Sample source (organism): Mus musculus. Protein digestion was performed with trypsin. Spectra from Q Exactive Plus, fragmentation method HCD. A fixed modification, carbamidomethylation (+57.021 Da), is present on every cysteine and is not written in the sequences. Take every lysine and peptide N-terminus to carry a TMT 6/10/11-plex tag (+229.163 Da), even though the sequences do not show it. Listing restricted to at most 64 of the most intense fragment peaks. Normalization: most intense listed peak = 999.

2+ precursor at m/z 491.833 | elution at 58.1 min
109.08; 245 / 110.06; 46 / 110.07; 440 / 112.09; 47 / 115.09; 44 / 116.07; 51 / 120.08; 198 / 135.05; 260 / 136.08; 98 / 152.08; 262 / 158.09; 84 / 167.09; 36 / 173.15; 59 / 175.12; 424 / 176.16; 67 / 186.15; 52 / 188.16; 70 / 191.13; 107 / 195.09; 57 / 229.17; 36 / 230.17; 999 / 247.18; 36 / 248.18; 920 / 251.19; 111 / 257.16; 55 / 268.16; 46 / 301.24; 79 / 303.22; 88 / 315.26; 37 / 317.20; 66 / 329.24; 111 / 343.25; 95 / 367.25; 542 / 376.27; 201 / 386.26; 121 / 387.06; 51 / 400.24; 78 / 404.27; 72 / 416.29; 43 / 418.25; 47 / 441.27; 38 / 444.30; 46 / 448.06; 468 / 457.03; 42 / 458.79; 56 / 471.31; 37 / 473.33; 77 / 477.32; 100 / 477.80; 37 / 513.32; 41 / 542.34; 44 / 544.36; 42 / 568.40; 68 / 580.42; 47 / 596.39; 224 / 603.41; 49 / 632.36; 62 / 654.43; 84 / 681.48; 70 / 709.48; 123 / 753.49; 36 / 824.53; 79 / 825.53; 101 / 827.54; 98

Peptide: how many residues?
Length: 7 residues.

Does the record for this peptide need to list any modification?
None to report.

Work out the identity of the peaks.
175.12 y1, 654.43 y6, 329.24 b1, 386.26 b2, 596.39 b4, 709.48 b5, 158.09 y1-NH3, 257.16 y2-NH3, 301.24 a1, 568.40 a4, 681.48 a5, 112.09 immonium R-NH3, 230.17 cleaved tag

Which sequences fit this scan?
VGPLLVR
Chance of being right: 95%
Other contenders: none close

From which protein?
Peroxisomal ATPase PEX6 (Pex6, Q99LC9), residues 120 to 126.